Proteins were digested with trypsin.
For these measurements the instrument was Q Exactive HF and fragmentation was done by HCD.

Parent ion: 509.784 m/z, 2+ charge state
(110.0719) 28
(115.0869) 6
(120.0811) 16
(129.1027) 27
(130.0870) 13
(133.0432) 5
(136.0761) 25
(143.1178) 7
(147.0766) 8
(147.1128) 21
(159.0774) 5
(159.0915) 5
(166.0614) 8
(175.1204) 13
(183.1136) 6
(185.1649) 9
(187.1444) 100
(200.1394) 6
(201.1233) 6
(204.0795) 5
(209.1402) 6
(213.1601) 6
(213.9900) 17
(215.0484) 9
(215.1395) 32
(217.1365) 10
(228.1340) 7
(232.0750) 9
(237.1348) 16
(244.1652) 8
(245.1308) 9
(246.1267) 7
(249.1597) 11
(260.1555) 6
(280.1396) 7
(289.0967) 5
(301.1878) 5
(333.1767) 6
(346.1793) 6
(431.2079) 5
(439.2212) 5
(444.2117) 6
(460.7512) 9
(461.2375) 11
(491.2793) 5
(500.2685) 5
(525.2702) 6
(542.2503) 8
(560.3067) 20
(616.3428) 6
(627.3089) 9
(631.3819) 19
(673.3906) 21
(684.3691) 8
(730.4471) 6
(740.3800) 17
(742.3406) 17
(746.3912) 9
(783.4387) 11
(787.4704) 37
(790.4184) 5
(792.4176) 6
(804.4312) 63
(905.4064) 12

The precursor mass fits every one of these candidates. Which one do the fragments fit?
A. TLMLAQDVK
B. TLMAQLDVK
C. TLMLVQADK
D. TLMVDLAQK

C fits best.

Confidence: 99%
Fragment assignments: 129.1027 y1-H2O, 130.0870 y1-NH3, 147.1128 y1, 187.1444 a2, 215.1395 b2, 333.1767 y3, 346.1793 b3, 444.2117 y4-NH3, 461.2375 y4, 560.3067 y5, 673.3906 y6, 804.4312 y7